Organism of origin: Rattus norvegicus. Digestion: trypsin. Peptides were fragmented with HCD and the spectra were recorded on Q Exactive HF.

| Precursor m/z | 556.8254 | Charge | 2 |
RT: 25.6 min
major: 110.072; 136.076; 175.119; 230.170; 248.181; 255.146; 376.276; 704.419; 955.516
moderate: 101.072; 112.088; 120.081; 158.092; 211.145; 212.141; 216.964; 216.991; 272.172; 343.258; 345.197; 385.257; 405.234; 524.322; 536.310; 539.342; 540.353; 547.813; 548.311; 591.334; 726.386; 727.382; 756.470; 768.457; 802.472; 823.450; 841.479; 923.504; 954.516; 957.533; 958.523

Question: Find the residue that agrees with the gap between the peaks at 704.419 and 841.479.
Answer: The gap is 137.060, which matches histidine (H), residue mass 137.059.

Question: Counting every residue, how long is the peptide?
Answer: Peptide length = 7 residues.

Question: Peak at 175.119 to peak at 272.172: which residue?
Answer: Delta = 97.053; match: proline (P) (residue mass 97.053).

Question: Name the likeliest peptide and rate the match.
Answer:
1) (tmt)-DFVLHPR (confident, 98%)

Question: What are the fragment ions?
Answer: 175.119 is y1 +R; 272.172 is y2 +P; 768.457 is y6; 345.197 is b1 +(tmt)-D; 591.334 is b3 +FV; 704.419 is b4 +L; 841.479 is b5 +H; 158.092 is y1-NH3; 255.146 is y2-NH3; 548.311 is precursor-NH3++; 110.072 is imm(H); 112.088 is imm(R-NH3); 120.081 is imm(F); 230.170 is whole tag